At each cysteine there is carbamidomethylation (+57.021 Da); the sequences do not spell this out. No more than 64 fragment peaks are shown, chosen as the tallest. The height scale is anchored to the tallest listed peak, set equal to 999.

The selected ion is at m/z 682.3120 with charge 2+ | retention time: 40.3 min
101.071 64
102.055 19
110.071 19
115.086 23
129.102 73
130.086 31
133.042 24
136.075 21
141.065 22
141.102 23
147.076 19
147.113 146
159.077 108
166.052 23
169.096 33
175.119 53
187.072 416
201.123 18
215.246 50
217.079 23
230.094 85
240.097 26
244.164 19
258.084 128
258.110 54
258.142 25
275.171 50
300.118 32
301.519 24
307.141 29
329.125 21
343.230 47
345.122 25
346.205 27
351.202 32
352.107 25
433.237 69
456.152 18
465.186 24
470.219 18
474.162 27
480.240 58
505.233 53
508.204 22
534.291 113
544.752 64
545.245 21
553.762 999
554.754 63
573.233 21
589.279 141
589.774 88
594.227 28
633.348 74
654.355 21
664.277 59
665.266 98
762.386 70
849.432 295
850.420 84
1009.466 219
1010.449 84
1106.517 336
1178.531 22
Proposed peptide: GEAPCSEVTSAQK
Probability: 99%
Mods: only the fixed ones; Monoisotopic mass: 1362.6085 Da; Precursor mass error: +0.7 ppm
Fragment ions:
101.071 64 immonium Q
102.055 19 immonium E
110.071 19 n/a
115.086 23 n/a
129.102 73 y1-18
130.086 31 y1-17
133.042 24 immonium C(cam)
136.075 21 n/a
141.065 22 n/a
141.102 23 int AP-28
147.076 19 n/a
147.113 146 y1
159.077 108 a2
166.052 23 n/a
169.096 33 int AP
175.119 53 n/a
187.072 416 b2
201.123 18 int VT
215.246 50 n/a
217.079 23 n/a
230.094 85 n/a
240.097 26 b3-18
244.164 19 n/a
258.084 128 n/a
258.110 54 b3
258.142 25 y2-17
275.171 50 y2
300.118 32 n/a
301.519 24 n/a
307.141 29 n/a
329.125 21 n/a
343.230 47 n/a
345.122 25 int PCS
346.205 27 y3
351.202 32 n/a
352.107 25 n/a
433.237 69 y4
456.152 18 n/a
465.186 24 n/a
470.219 18 n/a
474.162 27 int PCSE
480.240 58 n/a
505.233 53 y9^2
508.204 22 n/a
534.291 113 y5
544.752 64 y10-18^2
545.245 21 y10-17^2
553.762 999 y10^2
554.754 63 n/a
573.233 21 int PCSEV
589.279 141 y11^2
589.774 88 n/a
594.227 28 n/a
633.348 74 y6
654.355 21 n/a
664.277 59 n/a
665.266 98 n/a
762.386 70 y7
849.432 295 y8
850.420 84 n/a
1009.466 219 y9
1010.449 84 n/a
1106.517 336 y10
1178.531 22 n/a

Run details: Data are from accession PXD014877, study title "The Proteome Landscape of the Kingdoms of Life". Experimental condition: organism: Gallus gallus; fraction: high-pH fraction 7. Digestion: trypsin. How were the spectra acquired? On Q Exactive, using HCD.